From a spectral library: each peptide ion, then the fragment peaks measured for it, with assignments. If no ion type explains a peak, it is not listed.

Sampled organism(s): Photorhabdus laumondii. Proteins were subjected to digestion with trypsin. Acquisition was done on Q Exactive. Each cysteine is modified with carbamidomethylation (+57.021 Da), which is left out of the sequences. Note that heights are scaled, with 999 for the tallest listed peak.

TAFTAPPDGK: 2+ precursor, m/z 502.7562
70.0660|69 (imm. P); 74.0609|103 (a1); 84.0817|47 (imm. K-NH3); 120.0811|724 (imm. F); 129.1022|73 (y1-H2O); 145.0974|664 (a2); 173.0923|537 (b2); 204.1347|111 (y2); 221.1284|139 (internal FT-CO); 231.1131|107 (internal FT-H2O);
249.1237|130 (internal FT); 302.1506|104 (b3-H2O); 310.1403|79 (internal PPD); 320.1608|101 (b3); 407.7085|73 (y8-H2O++); 416.2162|117 (y4); 495.2568|108 (y5-H2O); 513.2674|999 (y5); 584.3047|327 (y6); 685.3514|228 (y7);
832.4199|222 (y8)
Match confidence: 99%